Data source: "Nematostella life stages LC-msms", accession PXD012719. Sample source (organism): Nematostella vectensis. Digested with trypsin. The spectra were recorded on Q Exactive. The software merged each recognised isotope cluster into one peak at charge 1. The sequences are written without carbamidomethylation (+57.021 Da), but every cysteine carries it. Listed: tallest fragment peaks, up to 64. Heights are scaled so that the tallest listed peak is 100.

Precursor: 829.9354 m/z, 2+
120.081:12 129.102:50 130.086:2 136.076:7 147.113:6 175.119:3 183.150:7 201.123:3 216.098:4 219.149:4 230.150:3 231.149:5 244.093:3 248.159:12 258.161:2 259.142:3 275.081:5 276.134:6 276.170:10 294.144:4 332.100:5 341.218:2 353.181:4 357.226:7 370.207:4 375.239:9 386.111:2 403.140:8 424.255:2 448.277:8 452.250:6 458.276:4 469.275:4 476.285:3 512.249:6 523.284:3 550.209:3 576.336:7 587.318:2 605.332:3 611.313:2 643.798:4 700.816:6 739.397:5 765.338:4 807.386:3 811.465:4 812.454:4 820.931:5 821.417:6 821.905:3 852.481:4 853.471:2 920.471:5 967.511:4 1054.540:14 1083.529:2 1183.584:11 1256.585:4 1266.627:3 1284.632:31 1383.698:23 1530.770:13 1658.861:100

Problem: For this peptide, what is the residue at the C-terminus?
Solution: Lysine, i.e. K.

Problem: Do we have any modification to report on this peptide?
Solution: No modification to report.

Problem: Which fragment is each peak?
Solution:
120.08	imm F
129.10	y1-H2O
130.09	y1-NH3
136.08	imm Y
147.11	y1
201.12	internal VT
216.10	internal QS
230.15	y2-H2O
248.16	y2
258.16	b2-H2O
259.14	b2-NH3
276.17	b2
357.23	b3-H2O
375.24	b3
448.28	y4
458.28	b4-H2O
476.29	b4
576.34	y5
587.32	b5-H2O
605.33	b5
739.40	y6
807.39	b7
820.93	precursor-H2O 2+
821.42	precursor-NH3 2+
852.48	y7
920.47	b8
967.51	y8
1054.54	y9
1083.53	b9
1183.58	y10
1266.63	y11-H2O
1284.63	y11
1383.70	y12
1530.77	y13
1658.86	precursor

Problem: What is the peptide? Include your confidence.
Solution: KFVTESDLYQSLTK
Match confidence: 99%

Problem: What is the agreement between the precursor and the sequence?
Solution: Computed m/z 829.9354, giving 0.0 ppm error.

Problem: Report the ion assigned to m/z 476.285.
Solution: You are looking at b4 at m/z 476.285, which corresponds to the first 4 residues (KFVT), charge 1+.

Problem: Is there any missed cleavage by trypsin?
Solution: Yes: after K1 (1 in all).

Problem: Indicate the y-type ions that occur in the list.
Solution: y1, y2, y4, y5, y6, y7, y8, y9, y10, y11, y12 and y13.